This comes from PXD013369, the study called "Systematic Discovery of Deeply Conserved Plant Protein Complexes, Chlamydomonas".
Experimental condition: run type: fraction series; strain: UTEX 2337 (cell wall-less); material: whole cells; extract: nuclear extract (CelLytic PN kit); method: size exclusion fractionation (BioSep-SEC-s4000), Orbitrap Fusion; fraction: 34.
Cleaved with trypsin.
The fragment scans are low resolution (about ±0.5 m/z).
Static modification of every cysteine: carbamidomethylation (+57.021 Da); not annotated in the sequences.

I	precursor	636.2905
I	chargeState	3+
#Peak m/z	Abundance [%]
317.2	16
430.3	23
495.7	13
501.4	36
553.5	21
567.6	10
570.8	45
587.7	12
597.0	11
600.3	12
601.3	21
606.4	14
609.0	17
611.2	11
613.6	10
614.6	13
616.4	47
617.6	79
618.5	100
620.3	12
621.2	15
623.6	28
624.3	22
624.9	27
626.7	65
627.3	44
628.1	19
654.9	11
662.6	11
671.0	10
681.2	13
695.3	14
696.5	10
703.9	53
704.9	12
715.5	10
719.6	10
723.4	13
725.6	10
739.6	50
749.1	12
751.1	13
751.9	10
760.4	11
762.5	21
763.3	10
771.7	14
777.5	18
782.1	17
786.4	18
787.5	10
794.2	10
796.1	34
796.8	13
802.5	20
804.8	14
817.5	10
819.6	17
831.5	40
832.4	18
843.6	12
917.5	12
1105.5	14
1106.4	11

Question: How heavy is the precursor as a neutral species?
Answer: 1905.850 Da, from (m/z − 1.00728) × 3.

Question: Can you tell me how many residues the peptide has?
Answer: 16 residues long.

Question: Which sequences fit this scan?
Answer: M[Oxidation]HPWFAGFDWDALAAR
Chance of being right: 98%

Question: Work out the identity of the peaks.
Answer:
317.2  y3
430.3  y4
495.7  b8²⁺
501.4  y5
553.5  b9²⁺
597.0  y11²⁺
616.4  y6
703.9  b11²⁺
739.6  b12²⁺
786.4  b6
787.5  b6+i
796.1  b13²⁺
802.5  y7
831.5  b14²⁺
917.5  y8
1105.5  b9
1106.4  b9+i

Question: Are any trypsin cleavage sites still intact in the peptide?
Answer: None.

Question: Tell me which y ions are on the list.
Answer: y3, y4, y5, y6, y7, y8 and y11.

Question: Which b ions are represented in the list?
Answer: b6, b8, b9, b11, b12, b13 and b14.

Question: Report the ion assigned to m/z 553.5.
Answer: The identity of the m/z 553.5 peak is b9²⁺: the first 9 residues (MHPWFAGFD), charge 2+.